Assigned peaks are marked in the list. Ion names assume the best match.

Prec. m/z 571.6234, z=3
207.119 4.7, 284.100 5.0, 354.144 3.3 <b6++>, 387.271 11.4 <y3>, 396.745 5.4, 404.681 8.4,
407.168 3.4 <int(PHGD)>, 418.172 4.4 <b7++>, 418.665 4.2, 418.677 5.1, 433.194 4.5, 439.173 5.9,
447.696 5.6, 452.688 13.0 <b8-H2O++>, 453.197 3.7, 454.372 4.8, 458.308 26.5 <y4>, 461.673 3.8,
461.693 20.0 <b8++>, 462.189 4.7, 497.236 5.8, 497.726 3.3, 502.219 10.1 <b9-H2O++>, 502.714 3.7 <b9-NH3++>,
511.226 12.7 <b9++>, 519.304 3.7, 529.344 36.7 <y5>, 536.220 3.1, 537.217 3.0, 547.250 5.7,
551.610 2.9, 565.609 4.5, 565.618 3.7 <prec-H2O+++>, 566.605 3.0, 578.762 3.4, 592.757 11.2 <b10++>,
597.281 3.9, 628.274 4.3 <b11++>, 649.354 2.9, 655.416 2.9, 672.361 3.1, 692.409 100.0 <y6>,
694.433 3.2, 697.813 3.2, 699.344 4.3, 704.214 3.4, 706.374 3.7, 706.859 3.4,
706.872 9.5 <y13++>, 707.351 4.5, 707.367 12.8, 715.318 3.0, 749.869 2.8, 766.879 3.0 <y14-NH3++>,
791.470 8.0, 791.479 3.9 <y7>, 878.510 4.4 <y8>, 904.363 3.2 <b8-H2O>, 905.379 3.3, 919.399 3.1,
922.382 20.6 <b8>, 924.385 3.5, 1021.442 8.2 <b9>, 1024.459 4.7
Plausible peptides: {"YHPHGDQSVYAALVR": "almost certain"}
Mods: none
Error: +3.1 ppm
Matched intensity: 63%
Bonds covered: 8 of 14
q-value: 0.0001
Protein match: DNA topoisomerase (ATP-hydrolyzing) (NEF87_004585, A0ABY6HXQ4)
Location: 95-109

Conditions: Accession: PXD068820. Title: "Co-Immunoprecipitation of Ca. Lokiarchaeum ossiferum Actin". The sample derives from Candidatus Lokiarchaeum ossiferum. Mild formaldehyde crosslinking, detergent lysis, anti-Lokiactin or IgG magnetic-bead IP; on-bead LysC/trypsin digestion, C18 StageTips; nanoLC (Aurora C18, 60 min gradient) on timsTOF HT in DDA-PASEF mode; FragPipe label-free quantification. Protease for the digest: trypsin. For these measurements the instrument was timsTOF HT.